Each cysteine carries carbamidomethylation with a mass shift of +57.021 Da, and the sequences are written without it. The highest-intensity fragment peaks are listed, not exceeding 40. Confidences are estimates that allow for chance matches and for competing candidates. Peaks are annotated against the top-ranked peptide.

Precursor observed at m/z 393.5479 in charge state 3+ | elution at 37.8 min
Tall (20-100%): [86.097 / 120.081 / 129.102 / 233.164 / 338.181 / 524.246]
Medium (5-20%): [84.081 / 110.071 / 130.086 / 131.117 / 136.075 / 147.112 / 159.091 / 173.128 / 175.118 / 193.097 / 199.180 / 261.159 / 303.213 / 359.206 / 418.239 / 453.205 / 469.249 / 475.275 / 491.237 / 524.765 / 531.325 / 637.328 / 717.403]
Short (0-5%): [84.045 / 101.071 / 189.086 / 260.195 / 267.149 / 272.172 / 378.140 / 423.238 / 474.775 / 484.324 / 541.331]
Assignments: 175.118 [y1]; 303.213 [y2]; 418.239 [y3]; 531.325 [y4]; 717.403 [y5]; 359.206 [y5^2]; 469.249 [y7^2]; 524.765 [y8-17^2]; 84.045 [Imm-Q-17]; 84.081 [Imm-K-17]; 86.097 [Imm-L/I]; 101.071 [Imm-Q]; 136.075 [Imm-Y]; 159.091 [Imm-W]
Suggested sequence: IQGYWIDKR
Confidence: almost certain, 99%
Molecular formula: C55H83N15O14
Precursor mass error: -2.1 ppm
Matched intensity: 35%
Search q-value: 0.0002
Residues the ladder does not order: I1-Q2, G3-Y4

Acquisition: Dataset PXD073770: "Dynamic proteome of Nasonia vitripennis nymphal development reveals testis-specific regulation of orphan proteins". This one is from Nasonia vitripennis. Proteins were digested with trypsin. These spectra were measured on Q Exactive HF.